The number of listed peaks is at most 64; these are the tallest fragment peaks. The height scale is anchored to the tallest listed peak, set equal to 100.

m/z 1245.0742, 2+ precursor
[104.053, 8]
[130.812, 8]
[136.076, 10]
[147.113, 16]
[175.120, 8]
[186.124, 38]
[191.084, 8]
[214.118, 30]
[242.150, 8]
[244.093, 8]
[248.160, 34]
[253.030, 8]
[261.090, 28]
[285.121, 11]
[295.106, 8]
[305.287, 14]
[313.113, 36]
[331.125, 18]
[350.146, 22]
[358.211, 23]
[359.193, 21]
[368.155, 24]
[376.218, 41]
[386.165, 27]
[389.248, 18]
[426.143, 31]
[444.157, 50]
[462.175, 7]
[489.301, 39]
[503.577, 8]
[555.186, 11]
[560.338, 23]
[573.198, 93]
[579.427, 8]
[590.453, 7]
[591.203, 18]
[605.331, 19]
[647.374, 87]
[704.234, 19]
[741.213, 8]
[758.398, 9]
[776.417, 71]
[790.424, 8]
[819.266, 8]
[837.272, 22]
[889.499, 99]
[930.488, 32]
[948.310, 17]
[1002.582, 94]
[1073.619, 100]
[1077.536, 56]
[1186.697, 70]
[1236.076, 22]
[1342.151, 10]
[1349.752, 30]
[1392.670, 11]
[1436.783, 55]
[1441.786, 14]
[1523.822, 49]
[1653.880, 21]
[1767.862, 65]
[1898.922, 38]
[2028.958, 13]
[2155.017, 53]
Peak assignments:
y1: 147.113
y2: 248.160
y3: 376.218
y4: 489.301
y5: 560.338
y6: 647.374
y7: 776.417
y8: 889.499
y9: 1002.582
y10: 1073.619
y11: 1186.697
y12: 1349.752
y13: 1436.783
y14: 1523.822
y17: 1898.922
b3: 244.093
b4: 331.125
b6: 591.203
b8: 837.272
y3-H2O: 358.211
y3-NH3: 359.193
y7-H2O: 758.398
b4-H2O: 313.113
b5-H2O: 444.157
b6-H2O: 573.198
b7-H2O: 704.234
b8-H2O: 819.266
b9-H2O: 948.310
parent-H2O++: 1236.076
int IQ: 242.150
int ME: 261.090
imm(M): 104.053
imm(Y): 136.076
Candidate sequences:
1) EGGSMEMDESSYLALLESAIQTK, near certain, 99%
Mods: none
Calculated mass: 2488.1349 Da
Precursor mass error: -0.4 ppm
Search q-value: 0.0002
Protein: 3-dehydroquinate dehydratase (aroD, P35146)
Order not fixed by the main ion series: E1-G3, M5-E6, M7-D8

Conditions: Sample species: Bacillus subtilis subsp. subtilis str. 168. The proteins were cleaved with trypsin. The instrument in this experiment was Q Exactive.